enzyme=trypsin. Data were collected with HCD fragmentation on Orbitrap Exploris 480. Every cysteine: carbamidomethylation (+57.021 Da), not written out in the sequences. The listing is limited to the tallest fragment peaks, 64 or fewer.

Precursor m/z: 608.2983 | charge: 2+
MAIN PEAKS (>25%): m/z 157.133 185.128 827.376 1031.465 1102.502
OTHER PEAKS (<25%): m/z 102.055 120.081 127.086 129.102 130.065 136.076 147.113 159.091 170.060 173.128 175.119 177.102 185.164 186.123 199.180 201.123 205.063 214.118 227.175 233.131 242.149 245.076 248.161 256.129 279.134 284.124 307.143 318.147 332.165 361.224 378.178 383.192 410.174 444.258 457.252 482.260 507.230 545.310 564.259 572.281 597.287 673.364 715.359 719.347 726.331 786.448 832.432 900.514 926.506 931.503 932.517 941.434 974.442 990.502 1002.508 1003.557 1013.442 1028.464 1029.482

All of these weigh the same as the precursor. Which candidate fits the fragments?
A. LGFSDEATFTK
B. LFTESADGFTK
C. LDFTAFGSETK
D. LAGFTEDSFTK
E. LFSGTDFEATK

D = LAGFTEDSFTK. Matched b and y ions stand at 3 for A, 3 for B, 3 for C, 11 for D and 3 for E.

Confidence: almost certain, 99%
Assigned peaks:
ion	m/z
imm. E	102.055
imm. F	120.081
y1-H2O	129.102
y1	147.113
a2	157.133
b2	185.128
b3	242.149
internal ED	245.076
y2	248.161
y4	482.260
y9-H2O++	507.230
y5	597.287
y6	726.331
y7	827.376
y8	974.442
y9	1031.465
y10	1102.502
Likely interfering peptide: LLGM(ox)IQTPATR (2+), giving y1 175.119, b2 227.175, y4 444.258, y6 673.364, y7 786.448, y9 990.502